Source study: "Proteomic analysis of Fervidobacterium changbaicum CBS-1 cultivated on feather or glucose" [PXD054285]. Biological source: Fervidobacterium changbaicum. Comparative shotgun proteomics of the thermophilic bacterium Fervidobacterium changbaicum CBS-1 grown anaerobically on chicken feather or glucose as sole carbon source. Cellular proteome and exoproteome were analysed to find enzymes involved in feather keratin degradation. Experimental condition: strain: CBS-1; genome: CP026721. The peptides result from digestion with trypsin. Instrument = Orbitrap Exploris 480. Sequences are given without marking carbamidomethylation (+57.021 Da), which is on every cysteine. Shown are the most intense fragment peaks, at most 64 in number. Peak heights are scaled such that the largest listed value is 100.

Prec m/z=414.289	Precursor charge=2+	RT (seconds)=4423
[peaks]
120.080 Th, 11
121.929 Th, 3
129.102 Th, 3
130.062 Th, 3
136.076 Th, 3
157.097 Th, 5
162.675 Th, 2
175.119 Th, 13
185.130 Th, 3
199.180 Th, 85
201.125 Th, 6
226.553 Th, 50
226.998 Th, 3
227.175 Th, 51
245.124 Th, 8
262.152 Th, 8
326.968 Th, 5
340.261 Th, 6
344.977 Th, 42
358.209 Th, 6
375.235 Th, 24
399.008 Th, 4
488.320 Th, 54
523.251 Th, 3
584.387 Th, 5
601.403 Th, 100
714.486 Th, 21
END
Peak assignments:
175.119	y1 +R
262.152	y2 +S
375.235	y3 +L
488.320	y4 +L
601.403	y5 +I
714.486	y6 +L
227.175	b2 +LL
340.261	b3 +I
245.124	y2-NH3
358.209	y3-NH3
199.180	a2
201.125	LS internal
Proposed peptide: LLILLSR [0.70]; alternatively IILILSR [0.30]
These differ only by I and L, which have the same mass.
Precursor neutral mass: 826.563 Da